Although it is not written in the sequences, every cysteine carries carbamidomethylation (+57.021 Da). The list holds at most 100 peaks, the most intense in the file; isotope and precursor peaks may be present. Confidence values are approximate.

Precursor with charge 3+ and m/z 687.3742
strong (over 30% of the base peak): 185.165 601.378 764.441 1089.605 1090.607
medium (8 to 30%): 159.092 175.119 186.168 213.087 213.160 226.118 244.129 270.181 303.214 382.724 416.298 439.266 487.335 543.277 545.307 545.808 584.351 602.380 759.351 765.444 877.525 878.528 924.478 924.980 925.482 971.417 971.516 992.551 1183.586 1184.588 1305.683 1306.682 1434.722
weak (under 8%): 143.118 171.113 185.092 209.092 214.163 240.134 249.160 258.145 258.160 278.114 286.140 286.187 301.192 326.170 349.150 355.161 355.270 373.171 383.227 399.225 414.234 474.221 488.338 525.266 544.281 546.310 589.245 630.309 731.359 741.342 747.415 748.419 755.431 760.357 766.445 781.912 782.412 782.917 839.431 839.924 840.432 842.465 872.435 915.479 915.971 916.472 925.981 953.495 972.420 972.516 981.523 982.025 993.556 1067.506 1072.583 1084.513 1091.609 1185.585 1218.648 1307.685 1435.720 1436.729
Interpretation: VIGLDKESEPDIYNAIKR (prob. 99%)
Molecular formula: C91H150N24O30
Mass error: +2.8 ppm
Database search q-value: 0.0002
Protein: Phosphoenolpyruvate carboxykinase (ATP) (pckA, C7GDF5)
Protein's organism: Roseburia intestinalis
Precursor neutral mass: 2059.101 Da
Residues whose order the peaks leave open: V1-I2
Matched peaks:
a2: 185.17
y6: 764.44
y9: 1089.61
y5: 601.38
y9+i: 1090.61
b2: 213.16
y1: 175.12
internal PD: 213.09
y6+i: 765.44
y16^2+i: 924.98
y16^2: 924.48
y4: 487.34
y7: 877.53
y9^2: 545.31
y11: 1305.68
internal DK: 244.13
b3: 270.18
b11: 1183.59
y5+i: 602.38
y11+i: 1306.68
y16^2+2i: 925.48
y8: 992.55
a2+i: 186.17
y3: 416.30
y6^2: 382.72
y7+i: 878.53
y2: 303.21
y9^2+i: 545.81
b11+i: 1184.59
y7^2: 439.27
y12: 1434.72
y5-17: 584.35
y13^2+i: 782.41
y8+i: 993.56
y9+2i: 1091.61
internal IG-28: 143.12
y12+i: 1435.72
y6-17: 747.42
internal GLD: 286.14
y6+2i: 766.45
internal IG: 171.11
y10: 1218.65
y13^2: 781.91
internal PDI: 326.17
y16-17^2: 915.97
internal GLDK: 414.23
y9-17: 1072.58
b11+2i: 1185.59
internal KE-18: 240.13
y16^2+3i: 925.98
y14^2: 839.43
internal PD-28: 185.09
b7: 755.43
y5^2: 301.19
internal YNA: 349.15
y13^2+2i: 782.92
y9^2+2i: 546.31
b2+i: 214.16
y4+i: 488.34
internal DKE-18: 355.16
y16-18^2: 915.48
b9-18: 953.50
b8: 842.47
y11+2i: 1307.69
y12+2i: 1436.73
y2-17: 286.19
y16-17^2+i: 916.47
internal DKE: 373.17
internal YN: 278.11
internal IGLD: 399.23
internal KE: 258.15
internal KESE: 474.22
y6-17+i: 748.42
y6^2+i: 383.23

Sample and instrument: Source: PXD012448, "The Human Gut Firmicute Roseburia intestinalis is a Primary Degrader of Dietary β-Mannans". The sample material stems from Roseburia intestinalis L1-82. Sample conditions: strain: L1-82; genome: PRJNA30005; medium: YCFA with 0.5% acetylated galactoglucomannan; time: mid-exponential phase. Proteins were digested with trypsin. Tandem mass spectra were obtained on Q Exactive by means of HCD fragmentation.